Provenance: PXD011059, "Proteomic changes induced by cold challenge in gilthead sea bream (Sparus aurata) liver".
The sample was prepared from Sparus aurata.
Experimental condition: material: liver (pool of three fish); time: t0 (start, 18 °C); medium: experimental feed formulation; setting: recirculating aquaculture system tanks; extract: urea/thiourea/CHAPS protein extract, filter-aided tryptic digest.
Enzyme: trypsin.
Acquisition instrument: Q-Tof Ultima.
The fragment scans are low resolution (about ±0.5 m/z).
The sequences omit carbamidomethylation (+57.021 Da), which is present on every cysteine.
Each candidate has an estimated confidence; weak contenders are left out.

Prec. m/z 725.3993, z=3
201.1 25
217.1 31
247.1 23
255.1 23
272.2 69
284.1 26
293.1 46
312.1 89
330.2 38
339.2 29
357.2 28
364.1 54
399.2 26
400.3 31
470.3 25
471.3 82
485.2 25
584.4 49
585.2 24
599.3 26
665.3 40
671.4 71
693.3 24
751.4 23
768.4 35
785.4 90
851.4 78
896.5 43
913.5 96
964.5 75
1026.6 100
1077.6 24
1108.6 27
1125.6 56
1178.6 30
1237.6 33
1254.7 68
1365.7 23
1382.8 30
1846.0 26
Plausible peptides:
* DTLYEAVKEVLQNSLAKPR (confidence 99%)
Mass error: +0.8 ppm | Intensity explained: 63% | Neutral mass: 2173.176 Da
Labelled peaks: {"272.2": "y2", "400.3": "y3", "201.1": "y3^2", "471.3": "y4", "584.4": "y5", "671.4": "y6", "785.4": "y7", "913.5": "y8", "1026.6": "y9", "1125.6": "y10", "1254.7": "y11", "1382.8": "y12", "217.1": "b2", "330.2": "b3", "247.1": "b4^2", "693.3": "b6", "255.1": "y2-NH3", "896.5": "y8-NH3", "1108.6": "y10-NH3", "1365.7": "y12-NH3", "312.1": "b3-H2O", "585.2": "y5 M+1"}